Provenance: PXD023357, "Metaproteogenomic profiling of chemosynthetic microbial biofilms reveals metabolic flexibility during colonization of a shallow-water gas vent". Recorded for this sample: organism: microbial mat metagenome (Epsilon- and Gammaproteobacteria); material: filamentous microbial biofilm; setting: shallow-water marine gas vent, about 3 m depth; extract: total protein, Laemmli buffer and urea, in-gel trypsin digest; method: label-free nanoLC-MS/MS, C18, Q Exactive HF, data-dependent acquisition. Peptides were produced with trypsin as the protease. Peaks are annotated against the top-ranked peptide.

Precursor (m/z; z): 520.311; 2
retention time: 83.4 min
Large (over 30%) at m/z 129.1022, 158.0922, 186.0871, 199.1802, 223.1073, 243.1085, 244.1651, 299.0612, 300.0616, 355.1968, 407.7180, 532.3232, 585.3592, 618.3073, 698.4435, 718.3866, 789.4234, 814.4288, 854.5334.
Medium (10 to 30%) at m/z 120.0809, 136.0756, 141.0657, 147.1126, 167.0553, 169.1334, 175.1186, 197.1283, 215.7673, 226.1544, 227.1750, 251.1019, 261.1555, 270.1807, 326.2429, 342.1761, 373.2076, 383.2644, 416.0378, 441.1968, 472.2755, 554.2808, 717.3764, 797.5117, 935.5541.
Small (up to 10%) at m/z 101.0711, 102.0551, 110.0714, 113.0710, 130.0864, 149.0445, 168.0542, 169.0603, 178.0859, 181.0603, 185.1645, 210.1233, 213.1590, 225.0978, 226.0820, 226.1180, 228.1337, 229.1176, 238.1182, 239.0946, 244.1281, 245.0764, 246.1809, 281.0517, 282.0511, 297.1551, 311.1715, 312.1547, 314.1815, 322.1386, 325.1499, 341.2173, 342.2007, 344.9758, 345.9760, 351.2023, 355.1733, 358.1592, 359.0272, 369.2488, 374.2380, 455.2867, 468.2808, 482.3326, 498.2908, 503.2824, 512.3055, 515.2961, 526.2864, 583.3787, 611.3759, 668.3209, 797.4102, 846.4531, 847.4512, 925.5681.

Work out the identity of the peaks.
147.1126 (y1), 244.1651 (y2), 373.2076 (y3), 472.2755 (y4), 585.3592 (y5), 698.4435 (y6), 797.5117 (y7), 854.5334 (y8), 925.5681 (y9), 186.0871 (b2), 243.1085 (b3), 342.1761 (b4), 129.1022 (y1-H2O), 130.0864 (y1-NH3), 226.1544 (y2-H2O), 355.1968 (y3-H2O), 169.0603 (b2-NH3), 225.0978 (b3-H2O), 226.0820 (b3-NH3), 325.1499 (b4-NH3), 158.0922 (a2), 314.1815 (a4), 228.1337 (internal AGV), 270.1807 (internal GVL), 326.2429 (internal VLL), 341.2173 (internal AGVL), 342.2007 (internal LVE), 383.2644 (internal GVLL), 455.2867 (internal LLVE), 102.0551 (E immonium)

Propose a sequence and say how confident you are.
NAGVLLVEPK
How sure: 0.99
Probably mixed in: SYAGEPFLR [z=2] - 175.1186 (y1), 251.1019 (b2), 322.1386 (b3), 532.3232 (y4), 718.3866 (y6), 789.4234 (y7)